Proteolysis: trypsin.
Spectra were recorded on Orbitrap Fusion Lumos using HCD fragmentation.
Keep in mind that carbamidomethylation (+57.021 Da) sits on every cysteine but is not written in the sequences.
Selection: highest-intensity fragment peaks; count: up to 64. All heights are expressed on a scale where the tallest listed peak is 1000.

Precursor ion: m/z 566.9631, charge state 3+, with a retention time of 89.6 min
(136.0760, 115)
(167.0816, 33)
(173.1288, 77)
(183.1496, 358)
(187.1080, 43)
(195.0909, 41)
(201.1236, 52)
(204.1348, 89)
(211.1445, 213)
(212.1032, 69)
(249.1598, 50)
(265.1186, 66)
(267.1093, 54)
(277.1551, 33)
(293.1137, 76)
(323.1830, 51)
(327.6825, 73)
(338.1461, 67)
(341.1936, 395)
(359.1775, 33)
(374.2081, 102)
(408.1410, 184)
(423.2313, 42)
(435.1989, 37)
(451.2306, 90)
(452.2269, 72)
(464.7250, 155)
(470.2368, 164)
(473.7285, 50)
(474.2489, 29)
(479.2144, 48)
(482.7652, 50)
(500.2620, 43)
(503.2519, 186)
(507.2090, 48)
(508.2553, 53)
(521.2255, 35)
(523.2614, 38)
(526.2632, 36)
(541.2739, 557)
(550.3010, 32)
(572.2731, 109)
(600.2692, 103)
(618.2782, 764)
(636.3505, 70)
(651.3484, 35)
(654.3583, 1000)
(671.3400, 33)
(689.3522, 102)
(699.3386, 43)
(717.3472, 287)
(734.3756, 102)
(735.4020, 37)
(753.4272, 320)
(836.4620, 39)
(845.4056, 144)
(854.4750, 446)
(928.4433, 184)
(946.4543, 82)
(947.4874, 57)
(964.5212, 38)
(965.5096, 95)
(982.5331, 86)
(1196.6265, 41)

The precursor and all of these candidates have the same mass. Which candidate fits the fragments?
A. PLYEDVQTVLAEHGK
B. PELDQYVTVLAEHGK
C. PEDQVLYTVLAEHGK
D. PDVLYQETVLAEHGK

The answer is A. Matched b and y ions per candidate: 17 for A, 10 for B, 10 for C and 10 for D.

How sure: 0.99
Assigned peaks:
ion	m/z
imm. Y	136.08
int(TV-CO)	173.13
a2+	183.15
y2-NH3+	187.11
int(TV)	201.12
y2+	204.13
b2+	211.14
int(LY-CO)	249.16
int(YE-CO)	265.12
int(EH)	267.11
int(LY)	277.16
int(YE)	293.11
y3-H2O+	323.18
y6++	327.68
int(AEH)	338.15
y3+	341.19
b3+	374.21
int(YED)	408.14
int(LAEH)	451.23
y4-H2O+	452.23
y4+	470.24
y9-H2O++	482.77
b4+	503.25
int(YEDV)	507.21
int(LYED)	521.23
y5-H2O+	523.26
y5+	541.27
b5-H2O+	600.27
b5+	618.28
y6-H2O+	636.35
y6+	654.36
a6+	689.35
b6-H2O+	699.34
b6+	717.35
y7+	753.43
y8-H2O+	836.46
b7+	845.41
y8+	854.48
b8-H2O+	928.44
b8+	946.45
y9-H2O+	964.52
y9-NH3+	965.51
y9+	982.53
y11+	1196.63